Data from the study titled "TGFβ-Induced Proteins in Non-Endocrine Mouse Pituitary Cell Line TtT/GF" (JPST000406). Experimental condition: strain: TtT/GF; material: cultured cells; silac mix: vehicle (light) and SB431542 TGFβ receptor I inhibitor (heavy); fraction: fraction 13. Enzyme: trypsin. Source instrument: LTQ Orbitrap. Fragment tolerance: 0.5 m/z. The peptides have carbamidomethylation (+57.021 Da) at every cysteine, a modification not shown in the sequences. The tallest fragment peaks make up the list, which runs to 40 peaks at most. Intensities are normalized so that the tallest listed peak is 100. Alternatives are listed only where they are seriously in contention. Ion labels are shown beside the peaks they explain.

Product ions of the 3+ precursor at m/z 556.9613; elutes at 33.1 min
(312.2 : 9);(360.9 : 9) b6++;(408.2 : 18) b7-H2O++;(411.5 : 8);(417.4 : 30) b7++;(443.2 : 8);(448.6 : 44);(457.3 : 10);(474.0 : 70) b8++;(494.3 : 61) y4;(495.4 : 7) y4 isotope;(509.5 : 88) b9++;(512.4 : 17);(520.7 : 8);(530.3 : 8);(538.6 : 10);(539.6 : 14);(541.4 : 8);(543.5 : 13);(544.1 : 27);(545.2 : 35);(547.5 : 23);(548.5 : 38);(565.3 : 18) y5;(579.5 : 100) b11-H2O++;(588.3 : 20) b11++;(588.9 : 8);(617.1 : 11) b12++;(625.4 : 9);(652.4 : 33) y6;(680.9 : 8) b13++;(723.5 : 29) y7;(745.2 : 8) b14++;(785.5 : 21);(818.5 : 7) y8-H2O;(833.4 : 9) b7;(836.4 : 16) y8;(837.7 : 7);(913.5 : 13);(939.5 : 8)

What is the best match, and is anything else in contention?
HALHCTILASAGQQR[+6.0201] (99%)